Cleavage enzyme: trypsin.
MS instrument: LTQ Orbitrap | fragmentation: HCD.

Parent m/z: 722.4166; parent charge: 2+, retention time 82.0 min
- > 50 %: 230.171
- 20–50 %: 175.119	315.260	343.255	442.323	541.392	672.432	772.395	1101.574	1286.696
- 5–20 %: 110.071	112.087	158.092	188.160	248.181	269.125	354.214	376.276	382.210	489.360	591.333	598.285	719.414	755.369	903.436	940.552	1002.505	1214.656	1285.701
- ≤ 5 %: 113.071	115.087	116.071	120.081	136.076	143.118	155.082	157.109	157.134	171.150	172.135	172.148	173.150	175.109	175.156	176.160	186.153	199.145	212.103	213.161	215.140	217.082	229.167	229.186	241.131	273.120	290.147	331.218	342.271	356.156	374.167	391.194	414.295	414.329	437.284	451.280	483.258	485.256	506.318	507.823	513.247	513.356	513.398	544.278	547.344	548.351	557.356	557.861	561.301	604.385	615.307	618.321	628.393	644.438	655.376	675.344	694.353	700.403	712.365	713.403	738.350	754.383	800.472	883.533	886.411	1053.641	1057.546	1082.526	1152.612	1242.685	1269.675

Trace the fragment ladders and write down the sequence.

Precursor m/z = 722.4166, charge = 2+, neutral mass = 1442.819 Da.

y ions read from the C-terminal end; the starting point is water plus a proton (19.018):
y1 175.119: +156.101 = R
y2 290.147: +115.028 = D
y3 391.194: +101.047 = T
y5 561.301: +170.107 = a gap that could be A + V, or G + L/I
y6 618.321: +57.020 = G
y7 675.344: +57.023 = G
y8 772.395: +97.051 = P
y9 903.436: +131.041 = M
y10 1002.505: +99.069 = V
y11 1101.574: +99.069 = V
Step from the final y ion to the whole peptide (MH+): 342.25 = L/I with the terminal +229.16

From the N-terminus, the b series, with one proton (1.007) as its origin:
b1 343.255: +342.248 = L/I with the terminal +229.16
b2 442.323: +99.068 = V
b3 541.392: +99.069 = V
b4 672.432: +131.040 = M
b(n) 883.533: +211.101 = a gap that could be N + P
b(n) 940.552: +57.019 = G
b(n) 1053.641: +113.089 = L/I
Mass difference, last b ion to MH+ minus H2O: 372.17 = maybe W + W

The spectrum matches (+229.16)-IVVMPGGGITDR, whose calculated mass is 1442.812 Da. Note that the steps do not separate L from I.

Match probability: 0.99
Peak assignments: [(112.087, "R-17 immonium"), (155.082, "internal PG"), (157.109, "y1-18"), (158.092, "y1-17"), (171.150, "internal VV-28"), (175.119, "y1"), (199.145, "internal VV"), (212.103, "internal PGG"), (215.140, "internal IT"), (217.082, "internal TD"), (230.171, "tag ion"), (269.125, "internal PGGG"), (273.120, "y2-17"), (290.147, "y2"), (315.260, "a1"), (343.255, "b1"), (374.167, "y3-17"), (382.210, "internal PGGGI"), (391.194, "y3"), (414.329, "a2"), (442.323, "b2"), (483.258, "internal PGGGIT"), (513.398, "a3"), (541.392, "b3"), (544.278, "y5-17"), (561.301, "y5"), (618.321, "y6"), (644.438, "a4"), (672.432, "b4"), (675.344, "y7"), (713.403, "p-18^2+"), (754.383, "y8-18"), (755.369, "y8-17"), (772.395, "y8"), (883.533, "b7"), (886.411, "y9-17"), (903.436, "y9"), (940.552, "b8"), (1002.505, "y10"), (1053.641, "b9"), (1101.574, "y11")]